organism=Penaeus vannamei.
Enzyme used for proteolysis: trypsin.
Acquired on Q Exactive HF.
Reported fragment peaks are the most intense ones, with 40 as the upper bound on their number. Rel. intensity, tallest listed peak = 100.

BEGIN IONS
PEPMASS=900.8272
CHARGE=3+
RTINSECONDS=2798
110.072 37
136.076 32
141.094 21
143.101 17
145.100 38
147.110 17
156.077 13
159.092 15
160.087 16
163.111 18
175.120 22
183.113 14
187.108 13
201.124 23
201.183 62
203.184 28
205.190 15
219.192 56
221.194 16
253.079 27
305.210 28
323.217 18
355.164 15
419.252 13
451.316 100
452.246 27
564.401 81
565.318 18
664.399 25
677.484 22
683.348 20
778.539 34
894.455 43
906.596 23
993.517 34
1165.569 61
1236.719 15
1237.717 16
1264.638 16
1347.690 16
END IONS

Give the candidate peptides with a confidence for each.
#1 [+304.2054]-M[+15.9949]IVDDVGDVTVTNDGATILK[+304.2054] 0.99

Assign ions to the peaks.
183.113 is internal VT-H2O; 201.124 is internal VT; 305.210 is intact tag; 451.316 is y1; 452.246 is b1; 564.401 is y2; 664.399 is b3; 677.484 is y3; 778.539 is y4; 894.455 is b5; 906.596 is y6; 993.517 is b6; 1165.569 is b8; 1236.719 is y9; 1237.717 is y9 iso1; 1264.638 is b9; 1347.690 is b10-H2O